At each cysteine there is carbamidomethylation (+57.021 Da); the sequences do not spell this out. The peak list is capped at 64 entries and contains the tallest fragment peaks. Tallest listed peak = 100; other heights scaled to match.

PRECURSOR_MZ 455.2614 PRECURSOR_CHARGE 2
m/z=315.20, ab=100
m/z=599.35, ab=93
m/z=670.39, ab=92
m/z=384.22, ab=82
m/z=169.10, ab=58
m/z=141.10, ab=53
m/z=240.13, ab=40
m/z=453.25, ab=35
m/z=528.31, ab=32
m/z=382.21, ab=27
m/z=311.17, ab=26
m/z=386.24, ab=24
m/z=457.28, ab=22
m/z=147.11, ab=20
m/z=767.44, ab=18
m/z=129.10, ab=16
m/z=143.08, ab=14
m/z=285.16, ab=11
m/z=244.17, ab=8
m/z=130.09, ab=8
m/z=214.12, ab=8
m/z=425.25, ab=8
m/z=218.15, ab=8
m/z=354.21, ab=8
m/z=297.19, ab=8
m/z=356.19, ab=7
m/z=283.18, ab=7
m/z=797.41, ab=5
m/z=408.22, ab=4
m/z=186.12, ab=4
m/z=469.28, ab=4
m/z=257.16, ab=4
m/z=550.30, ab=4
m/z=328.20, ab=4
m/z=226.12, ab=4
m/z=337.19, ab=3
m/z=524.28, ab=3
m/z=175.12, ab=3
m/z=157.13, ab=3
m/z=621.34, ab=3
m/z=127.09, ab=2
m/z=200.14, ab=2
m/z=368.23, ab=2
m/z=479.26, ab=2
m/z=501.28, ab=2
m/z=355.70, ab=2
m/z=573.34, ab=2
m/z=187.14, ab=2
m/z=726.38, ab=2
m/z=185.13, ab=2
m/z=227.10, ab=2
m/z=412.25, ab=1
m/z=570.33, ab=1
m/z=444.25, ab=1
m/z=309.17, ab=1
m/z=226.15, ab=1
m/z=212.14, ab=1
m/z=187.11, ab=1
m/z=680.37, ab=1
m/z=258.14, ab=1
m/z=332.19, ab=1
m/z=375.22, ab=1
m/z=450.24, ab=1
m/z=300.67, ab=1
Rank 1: AAPAAAAAPAK
Confidence in the match: 99%
Calculated mass: 908.5080 Da
Measured neutral mass: 908.508 Da
Assigned peaks: 129.10 is y1-H2O, 130.09 is y1-NH3, 141.10 is int(AP-CO), 143.08 is b2, 147.11 is y1, 169.10 is int(AP), 200.14 is y2-H2O, 212.14 is a3, 214.12 is int(AAA), 218.15 is y2, 240.13 is b3, 283.18 is a4, 285.16 is int(AAAA), 297.19 is y3-H2O, 311.17 is b4, 315.20 is y3, 354.21 is a5, 368.23 is y4-H2O, 382.21 is b5, 384.22 is y9++, 386.24 is y4, 425.25 is a6, 453.25 is b6, 457.28 is y5, 524.28 is b7, 528.31 is y6, 599.35 is y7, 670.39 is y8, 767.44 is y9

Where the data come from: This one is from Homo sapiens. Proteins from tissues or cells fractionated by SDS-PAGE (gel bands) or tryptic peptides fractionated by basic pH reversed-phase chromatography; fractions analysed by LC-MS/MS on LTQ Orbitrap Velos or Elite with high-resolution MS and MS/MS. Sample conditions: clinical group: histologically normal; time: adult; material: monocytes; extract: basic reversed-phase peptide fractionation; method: basic reversed-phase fractionation, LTQ Orbitrap Elite; fraction: 11. The fragmentation method was HCD.